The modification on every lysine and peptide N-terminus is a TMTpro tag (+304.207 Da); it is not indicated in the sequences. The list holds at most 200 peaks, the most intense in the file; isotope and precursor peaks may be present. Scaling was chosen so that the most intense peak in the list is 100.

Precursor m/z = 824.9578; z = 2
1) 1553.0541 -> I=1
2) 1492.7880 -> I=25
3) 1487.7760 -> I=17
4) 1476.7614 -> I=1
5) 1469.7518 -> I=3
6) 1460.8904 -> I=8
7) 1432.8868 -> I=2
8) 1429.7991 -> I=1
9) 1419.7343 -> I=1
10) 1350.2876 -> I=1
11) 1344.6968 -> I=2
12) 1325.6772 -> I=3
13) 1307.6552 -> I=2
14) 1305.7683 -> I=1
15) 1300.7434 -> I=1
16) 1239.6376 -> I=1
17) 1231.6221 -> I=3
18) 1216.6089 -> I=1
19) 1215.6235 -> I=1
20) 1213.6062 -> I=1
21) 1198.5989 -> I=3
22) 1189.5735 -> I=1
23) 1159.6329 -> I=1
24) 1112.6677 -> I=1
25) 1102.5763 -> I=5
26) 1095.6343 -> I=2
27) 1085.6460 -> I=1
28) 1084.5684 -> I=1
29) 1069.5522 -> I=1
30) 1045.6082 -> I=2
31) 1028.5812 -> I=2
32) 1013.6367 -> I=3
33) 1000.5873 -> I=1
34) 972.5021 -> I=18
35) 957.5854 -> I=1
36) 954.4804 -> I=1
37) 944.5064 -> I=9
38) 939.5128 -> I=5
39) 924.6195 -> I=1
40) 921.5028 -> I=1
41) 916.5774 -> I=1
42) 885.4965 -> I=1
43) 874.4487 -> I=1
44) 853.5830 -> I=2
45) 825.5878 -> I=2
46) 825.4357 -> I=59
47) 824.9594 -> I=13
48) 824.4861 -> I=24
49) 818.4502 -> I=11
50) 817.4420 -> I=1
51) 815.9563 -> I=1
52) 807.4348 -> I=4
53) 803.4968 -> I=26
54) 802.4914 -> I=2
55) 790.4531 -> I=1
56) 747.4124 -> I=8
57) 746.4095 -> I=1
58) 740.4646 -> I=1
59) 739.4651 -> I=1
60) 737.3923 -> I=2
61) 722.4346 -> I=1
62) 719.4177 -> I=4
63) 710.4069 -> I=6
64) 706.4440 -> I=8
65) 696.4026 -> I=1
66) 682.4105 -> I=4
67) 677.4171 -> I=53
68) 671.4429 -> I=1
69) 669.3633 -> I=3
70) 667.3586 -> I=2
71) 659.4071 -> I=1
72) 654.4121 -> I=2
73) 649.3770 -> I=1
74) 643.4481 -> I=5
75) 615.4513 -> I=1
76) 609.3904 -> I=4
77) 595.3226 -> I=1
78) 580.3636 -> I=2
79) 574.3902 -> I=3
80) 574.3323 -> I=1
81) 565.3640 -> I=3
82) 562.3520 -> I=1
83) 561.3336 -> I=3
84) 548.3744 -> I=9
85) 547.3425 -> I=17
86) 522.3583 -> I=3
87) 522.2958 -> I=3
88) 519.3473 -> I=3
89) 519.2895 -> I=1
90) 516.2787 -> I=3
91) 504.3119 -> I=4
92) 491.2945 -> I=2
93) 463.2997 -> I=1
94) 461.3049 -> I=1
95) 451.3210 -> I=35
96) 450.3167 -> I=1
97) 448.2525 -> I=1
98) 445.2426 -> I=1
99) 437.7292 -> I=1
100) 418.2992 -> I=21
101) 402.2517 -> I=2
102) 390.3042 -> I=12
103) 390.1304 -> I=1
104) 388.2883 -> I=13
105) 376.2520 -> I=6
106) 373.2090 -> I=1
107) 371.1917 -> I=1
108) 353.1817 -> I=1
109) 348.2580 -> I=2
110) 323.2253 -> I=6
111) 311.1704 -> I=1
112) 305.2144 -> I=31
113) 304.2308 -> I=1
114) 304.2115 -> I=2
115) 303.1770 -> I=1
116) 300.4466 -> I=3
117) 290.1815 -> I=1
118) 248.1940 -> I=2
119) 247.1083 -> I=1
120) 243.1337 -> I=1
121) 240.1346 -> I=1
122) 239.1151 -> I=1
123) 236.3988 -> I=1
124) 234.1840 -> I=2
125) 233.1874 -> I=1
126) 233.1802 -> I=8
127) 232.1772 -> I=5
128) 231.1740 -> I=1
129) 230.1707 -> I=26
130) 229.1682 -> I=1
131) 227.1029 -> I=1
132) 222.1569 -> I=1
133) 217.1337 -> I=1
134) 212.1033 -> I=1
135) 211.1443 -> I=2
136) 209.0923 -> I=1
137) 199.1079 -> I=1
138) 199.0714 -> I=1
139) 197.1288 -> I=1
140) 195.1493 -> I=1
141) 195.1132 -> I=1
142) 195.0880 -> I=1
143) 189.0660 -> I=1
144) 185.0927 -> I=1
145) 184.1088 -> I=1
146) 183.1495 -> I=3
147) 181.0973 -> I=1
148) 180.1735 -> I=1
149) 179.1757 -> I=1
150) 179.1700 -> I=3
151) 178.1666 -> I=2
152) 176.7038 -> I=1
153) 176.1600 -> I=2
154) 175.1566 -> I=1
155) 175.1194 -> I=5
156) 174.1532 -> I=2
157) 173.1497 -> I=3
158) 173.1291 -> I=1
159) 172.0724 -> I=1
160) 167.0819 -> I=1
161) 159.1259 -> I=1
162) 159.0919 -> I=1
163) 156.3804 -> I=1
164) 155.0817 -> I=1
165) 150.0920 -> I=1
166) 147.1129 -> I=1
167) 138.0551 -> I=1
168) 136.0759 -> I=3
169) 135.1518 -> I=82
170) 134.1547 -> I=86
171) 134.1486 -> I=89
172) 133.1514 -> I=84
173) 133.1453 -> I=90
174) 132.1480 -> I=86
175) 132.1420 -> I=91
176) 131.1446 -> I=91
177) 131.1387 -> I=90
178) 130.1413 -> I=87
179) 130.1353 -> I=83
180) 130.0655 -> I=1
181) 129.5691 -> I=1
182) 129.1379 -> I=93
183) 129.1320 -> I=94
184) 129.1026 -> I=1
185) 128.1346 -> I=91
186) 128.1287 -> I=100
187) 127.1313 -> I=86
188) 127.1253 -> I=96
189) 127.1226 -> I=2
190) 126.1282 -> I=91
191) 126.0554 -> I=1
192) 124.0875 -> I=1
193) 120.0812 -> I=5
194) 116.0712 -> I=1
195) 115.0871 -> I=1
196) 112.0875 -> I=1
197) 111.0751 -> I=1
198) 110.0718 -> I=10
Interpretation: LEYDFPEK (prob. 0.98)
Elemental formula: C65[13C]14H119N11[15N]4O22; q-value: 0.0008; Observed mass: 1647.901 Da
Peaks accounted for: 451.3210 [y1], 580.3636 [y2], 677.4171 [y3], 939.5128 [y5], 1102.5763 [y6], 1231.6221 [y7], 418.2992 [b1], 547.3425 [b2], 710.4069 [b3], 972.5021 [b5], 1069.5522 [b6], 1198.5989 [b7], 562.3520 [y2-H2O], 659.4071 [y3-H2O], 921.5028 [y5-H2O], 1084.5684 [y6-H2O], 1213.6062 [y7-H2O], 390.3042 [a1], 519.3473 [a2], 682.4105 [a3], 944.5064 [a5], 815.9563 [p-H2O²⁺], 824.9594 [p²⁺], 120.0812 [F immonium], 136.0759 [Y immonium], 305.2144 [whole tag], 126.1282 [reporter ion], 127.1226 [reporter ion], 127.1253 [reporter ion], 127.1313 [reporter ion], 128.1287 [reporter ion], 128.1346 [reporter ion], 129.1320 [reporter ion], 129.1379 [reporter ion], 130.1353 [reporter ion], 130.1413 [reporter ion], 131.1387 [reporter ion], 131.1446 [reporter ion], 132.1420 [reporter ion], 132.1480 [reporter ion], 133.1453 [reporter ion], 133.1514 [reporter ion], 134.1486 [reporter ion], 134.1547 [reporter ion], 135.1518 [reporter ion]

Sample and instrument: The sample under study is from Homo sapiens. Protease: trypsin. What were the spectra measured on? Q Exactive HF-X. Fragment m/z values are singly charged equivalents where a charge could be assigned, and as recorded otherwise.